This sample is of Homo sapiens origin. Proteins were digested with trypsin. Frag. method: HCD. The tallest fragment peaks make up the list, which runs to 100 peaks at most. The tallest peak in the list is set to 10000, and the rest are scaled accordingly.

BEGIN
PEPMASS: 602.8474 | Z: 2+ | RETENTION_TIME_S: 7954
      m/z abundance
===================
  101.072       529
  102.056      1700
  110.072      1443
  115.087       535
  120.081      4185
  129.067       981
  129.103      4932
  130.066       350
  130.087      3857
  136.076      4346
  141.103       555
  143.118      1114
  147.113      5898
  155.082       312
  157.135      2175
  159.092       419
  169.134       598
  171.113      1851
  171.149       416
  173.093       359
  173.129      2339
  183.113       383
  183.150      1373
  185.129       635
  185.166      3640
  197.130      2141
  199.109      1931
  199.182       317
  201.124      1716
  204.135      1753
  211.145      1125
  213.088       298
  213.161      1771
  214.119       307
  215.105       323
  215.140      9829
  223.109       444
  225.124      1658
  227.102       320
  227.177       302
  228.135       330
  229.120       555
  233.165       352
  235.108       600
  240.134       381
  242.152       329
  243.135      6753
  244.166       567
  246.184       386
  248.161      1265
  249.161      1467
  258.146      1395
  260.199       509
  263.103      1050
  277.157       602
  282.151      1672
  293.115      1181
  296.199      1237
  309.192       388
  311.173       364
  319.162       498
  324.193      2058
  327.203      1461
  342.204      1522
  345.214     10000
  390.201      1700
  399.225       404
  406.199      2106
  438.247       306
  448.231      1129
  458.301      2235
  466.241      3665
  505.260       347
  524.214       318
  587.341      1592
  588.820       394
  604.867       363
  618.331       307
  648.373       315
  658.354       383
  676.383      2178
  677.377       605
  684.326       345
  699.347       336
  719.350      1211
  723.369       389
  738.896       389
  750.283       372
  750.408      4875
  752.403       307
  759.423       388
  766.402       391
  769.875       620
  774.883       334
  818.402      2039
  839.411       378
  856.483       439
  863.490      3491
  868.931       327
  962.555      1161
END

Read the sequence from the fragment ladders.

A neutral mass of 1203.680 Da follows from the precursor at m/z 602.8474 with charge 2+.

y ladder, starting at 19.018 for water plus a proton, read from the C-terminus:
y1 147.113: +128.095 = K
y2 248.161: +101.048 = T
y3 345.214: +97.053 = P
y4 458.301: +113.087 = L/I
y5 587.341: +129.040 = E
y6 750.408: +163.067 = Y
y7 863.490: +113.082 = L/I
y8 962.555: +99.065 = V
Beyond the last y ion, up to the whole peptide (MH+): 242.13 = perhaps E + L/I, or K + N (order unknown)

Starting from a proton (1.007), the b series reads from the N-terminus:
b2 243.135: +242.128 = perhaps E + L/I, or K + N (order unknown)
b3 342.204: +99.069 = V

Together the steps give <242.128>VLYELPTK, with each open stretch written as its mass. L = Leu or Ile.

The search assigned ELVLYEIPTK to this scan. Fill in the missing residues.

EL weighs 242.127, for the gap of 242.128.
The peptide's calculated mass is 1203.675 Da.

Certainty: very strong, 99%
What each peak is: 345.214 (y3); 215.140 (a2); 243.135 (b2); 147.113 (y1); 129.103 (y1-18); 750.408 (y6); 136.076 (imm(Y)); 130.087 (y1-17); 185.166 (internal-LV-28); 863.490 (y7); 458.301 (y4); 406.199 (internal-LYE); 324.193 (b3-18); 199.109 (internal-PT); 171.113 (internal-PT-28); 213.161 (internal-LV); 102.056 (a1); 225.124 (b2-18); 587.341 (y5); 342.204 (b3); 249.161 (internal-LY-28); 327.203 (y3-18); 183.150 (internal-IP-28); 248.161 (y2); 293.115 (internal-YE); 962.555 (y8); 211.145 (internal-IP); 277.157 (internal-LY)